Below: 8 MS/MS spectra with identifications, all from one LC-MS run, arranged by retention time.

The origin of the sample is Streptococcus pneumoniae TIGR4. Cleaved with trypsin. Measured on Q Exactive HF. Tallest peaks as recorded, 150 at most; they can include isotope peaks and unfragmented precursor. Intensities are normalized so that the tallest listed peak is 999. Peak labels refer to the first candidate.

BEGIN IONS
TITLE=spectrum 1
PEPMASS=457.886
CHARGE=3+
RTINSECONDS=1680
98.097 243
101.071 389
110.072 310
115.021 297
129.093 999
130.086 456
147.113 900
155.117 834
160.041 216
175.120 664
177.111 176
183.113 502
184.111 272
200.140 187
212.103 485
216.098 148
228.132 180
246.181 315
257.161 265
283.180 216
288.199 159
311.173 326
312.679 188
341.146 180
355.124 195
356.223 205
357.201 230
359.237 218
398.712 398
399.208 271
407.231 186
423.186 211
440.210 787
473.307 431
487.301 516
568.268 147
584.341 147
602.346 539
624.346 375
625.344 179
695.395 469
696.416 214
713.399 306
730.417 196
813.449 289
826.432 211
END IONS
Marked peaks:
175.120,y1 +R
288.199,y2 +L
359.237,y3 +A
487.301,y4 +Q
624.346,y5 +H
312.679,y5²⁺
695.395,y6 +A
826.432,y7 +M
216.098,b2 +TN
101.071,imm Q
110.072,imm H
625.344,y5 isotope
Plausible peptides: {"TNNSEMAHQALR": "99%"}
PTMs: none
Formula: C54H90N20O20S
Share of listed intensity explained: 24%
Bonds covered: 8 of 11
Organism: Streptococcus pneumoniae

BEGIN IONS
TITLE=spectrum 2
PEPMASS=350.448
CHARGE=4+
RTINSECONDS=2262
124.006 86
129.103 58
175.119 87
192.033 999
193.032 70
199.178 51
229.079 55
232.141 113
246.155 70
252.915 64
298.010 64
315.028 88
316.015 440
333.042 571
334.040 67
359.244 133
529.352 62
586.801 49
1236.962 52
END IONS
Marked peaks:
175.119,y1 +R
232.141,y2 +G
586.801,y10²⁺
199.178,a2
Plausible peptides: {"LITEDKVRPDGR": "90%"}
PTMs: none
Formula: C59H103N19O20
Share of listed intensity explained: 9%
Bonds covered: 3 of 11
Organism: Streptococcus pneumoniae

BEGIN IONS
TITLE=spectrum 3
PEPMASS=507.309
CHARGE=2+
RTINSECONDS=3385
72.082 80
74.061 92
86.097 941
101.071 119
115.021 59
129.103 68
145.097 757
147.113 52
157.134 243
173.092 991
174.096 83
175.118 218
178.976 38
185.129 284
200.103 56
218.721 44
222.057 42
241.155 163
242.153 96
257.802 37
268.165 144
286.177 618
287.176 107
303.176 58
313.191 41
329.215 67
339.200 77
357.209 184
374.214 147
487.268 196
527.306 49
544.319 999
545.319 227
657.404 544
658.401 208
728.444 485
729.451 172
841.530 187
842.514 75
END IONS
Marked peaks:
175.118,y1 +R
303.176,y2 +Q
374.214,y3 +A
544.319,y5 +GL
657.404,y6 +L
728.444,y7 +A
841.530,y8 +L
173.092,b2 +TA
286.177,b3 +L
357.209,b4 +A
268.165,b3-H2O
339.200,b4-H2O
74.061,a1
145.097,a2
157.134,int. AL-CO
185.129,int. AL
200.103,int. AQ
86.097,imm L/I
101.071,imm Q
174.096,b2 isotope
545.319,y5 isotope
729.451,y7 isotope
Plausible peptides: {"TALALGLAQR": "99%"}
PTMs: none
Formula: C44H80N14O13
Share of listed intensity explained: 84%
Bonds covered: 7 of 9
Organism: Streptococcus pneumoniae

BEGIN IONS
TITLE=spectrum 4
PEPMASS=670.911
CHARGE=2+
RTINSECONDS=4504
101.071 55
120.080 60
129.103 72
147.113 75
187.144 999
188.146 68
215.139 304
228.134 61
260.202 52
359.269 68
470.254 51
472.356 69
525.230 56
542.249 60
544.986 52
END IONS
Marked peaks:
147.113,y1 +K
260.202,y2 +L
359.269,y3 +V
472.356,y4 +I
215.139,b2 +TI
129.103,y1-H2O
187.144,a2
228.134,int. LN
101.071,imm Q
188.146,a2 isotope
Plausible peptides: {"TILNADQIIVLK": "90%"}
PTMs: none
Formula: C61H109N15O18
Share of listed intensity explained: 87%
Bonds covered: 5 of 11
Organism: Streptococcus pneumoniae

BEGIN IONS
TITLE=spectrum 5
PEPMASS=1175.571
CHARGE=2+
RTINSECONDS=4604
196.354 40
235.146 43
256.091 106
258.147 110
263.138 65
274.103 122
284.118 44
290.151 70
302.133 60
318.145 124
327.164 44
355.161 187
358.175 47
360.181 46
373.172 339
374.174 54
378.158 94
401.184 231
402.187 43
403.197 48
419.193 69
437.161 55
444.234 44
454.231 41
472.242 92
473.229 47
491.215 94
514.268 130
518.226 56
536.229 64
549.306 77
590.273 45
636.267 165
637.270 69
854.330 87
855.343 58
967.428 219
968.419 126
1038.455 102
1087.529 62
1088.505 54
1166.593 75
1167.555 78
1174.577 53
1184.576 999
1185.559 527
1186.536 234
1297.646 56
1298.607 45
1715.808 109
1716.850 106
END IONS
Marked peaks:
549.306,y5
1087.529,y9
1184.576,y10 +P
1297.646,y11 +I
1715.808,y15
302.133,b3 +VDS
373.172,b4 +A
472.242,b5 +V
1166.593,b11
1167.555,y10-NH3
355.161,b4-H2O
454.231,b5-H2O
256.091,int. DSA-H2O
258.147,int. SAV
274.103,int. DSA
318.145,int. YPG
358.175,int. PPY
419.193,int. PGYT
636.267,int. PPYYD
374.174,b4 isotope
637.270,int. PPYYD isotope
Plausible peptides: {"VDSAVYPGYTIPPYYDSMIAK": "90%"}
PTMs: none
Formula: C110H160N22O33S
Share of listed intensity explained: 51%
Bonds covered: 8 of 20
Organism: Streptococcus pneumoniae

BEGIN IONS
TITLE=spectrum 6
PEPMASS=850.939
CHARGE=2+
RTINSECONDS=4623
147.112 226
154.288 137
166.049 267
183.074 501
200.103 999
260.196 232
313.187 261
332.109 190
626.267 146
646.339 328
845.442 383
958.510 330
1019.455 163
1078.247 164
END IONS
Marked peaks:
147.112,y1 +K
260.196,y2 +I
646.339,y6
845.442,y8 +AQ
958.510,y9 +I
200.103,b2 +AQ
313.187,b3 +L
183.074,b2-NH3
332.109,int. TDD
Plausible peptides: {"AQLTDDVIAQAEADIK": "90%"}
PTMs: none
Formula: C72H121N19O28
Share of listed intensity explained: 80%
Bonds covered: 7 of 15
Organism: Streptococcus pneumoniae

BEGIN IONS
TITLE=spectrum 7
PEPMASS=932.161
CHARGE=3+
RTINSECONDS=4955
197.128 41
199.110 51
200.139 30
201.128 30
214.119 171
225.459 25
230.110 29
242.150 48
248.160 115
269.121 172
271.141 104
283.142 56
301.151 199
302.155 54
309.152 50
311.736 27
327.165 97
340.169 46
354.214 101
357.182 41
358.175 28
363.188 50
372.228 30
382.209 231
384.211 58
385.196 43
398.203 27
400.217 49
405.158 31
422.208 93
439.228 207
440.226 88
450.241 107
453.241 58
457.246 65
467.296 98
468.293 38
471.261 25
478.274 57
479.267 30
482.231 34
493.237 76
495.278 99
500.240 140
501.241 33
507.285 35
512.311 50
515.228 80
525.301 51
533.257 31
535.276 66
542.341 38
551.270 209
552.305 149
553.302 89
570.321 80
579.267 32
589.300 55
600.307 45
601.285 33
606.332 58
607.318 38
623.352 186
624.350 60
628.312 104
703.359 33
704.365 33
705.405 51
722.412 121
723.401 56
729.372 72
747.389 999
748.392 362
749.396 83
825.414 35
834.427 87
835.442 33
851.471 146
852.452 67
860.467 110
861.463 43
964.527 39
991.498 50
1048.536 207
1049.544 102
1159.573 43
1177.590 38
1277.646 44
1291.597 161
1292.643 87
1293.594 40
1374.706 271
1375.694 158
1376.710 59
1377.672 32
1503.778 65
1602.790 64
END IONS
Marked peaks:
248.160,y2 +TK
363.188,y3 +D
551.270,y5 +TS
747.389,y7 +PV
860.467,y8 +I
991.498,y9 +M
1048.536,y10 +G
1277.646,y12 +TQ
1374.706,y13 +P
1602.790,y15 +VE
301.151,b3 +SVN
400.217,b4 +V
457.246,b5 +G
570.321,b6 +L
533.257,y5-H2O
729.372,y7-H2O
1159.573,y11-NH3
283.142,b3-H2O
382.209,b4-H2O
439.228,b5-H2O
552.305,b6-H2O
197.128,int. PV
199.110,int. PT
214.119,int. VN
242.150,int. LQ
271.141,int. NVG
302.155,int. GMI
327.165,int. PTQ
515.228,int. PTQGM
601.285,int. PVTSDT
623.352,int. PGNLLQ
628.312,int. PTQGMI
624.350,int. PGNLLQ isotope
748.392,y7 isotope
749.396,y7 2nd isotope
861.463,y8 isotope
1049.544,y10 isotope
Plausible peptides: {"SVNVGLPGNLLQVEPTQGMIPVTSDTK": "99%"}
PTMs: none
Formula: C121H204N32O41S
Share of listed intensity explained: 57%
Bonds covered: 14 of 26
Organism: Streptococcus pneumoniae

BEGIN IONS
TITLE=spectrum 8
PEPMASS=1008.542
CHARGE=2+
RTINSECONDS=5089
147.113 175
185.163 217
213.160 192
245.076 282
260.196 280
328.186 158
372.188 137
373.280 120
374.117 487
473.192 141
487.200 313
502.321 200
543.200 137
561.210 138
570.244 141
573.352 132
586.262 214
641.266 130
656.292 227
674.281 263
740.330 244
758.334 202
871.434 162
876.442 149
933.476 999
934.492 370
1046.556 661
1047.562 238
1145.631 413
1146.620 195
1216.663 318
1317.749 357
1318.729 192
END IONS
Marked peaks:
147.113,y1 +K
260.196,y2 +I
373.280,y3 +I
502.321,y4 +E
573.352,y5 +A
933.476,y9
1046.556,y10 +L
1145.631,y11 +V
1216.663,y12 +A
1317.749,y13 +T
213.160,b2 +IV
328.186,b3 +D
586.262,b5 +EE
871.434,b8 +LTA
185.163,a2
245.076,int. DE
374.117,int. DEE
487.200,int. DEEL
1047.562,y10 isotope
Plausible peptides: {"IVDEELTAVLGSDTAEIIK": "99%"}
PTMs: none
Formula: C88H150N20O33
Share of listed intensity explained: 69%
Bonds covered: 13 of 18
Organism: Streptococcus pneumoniae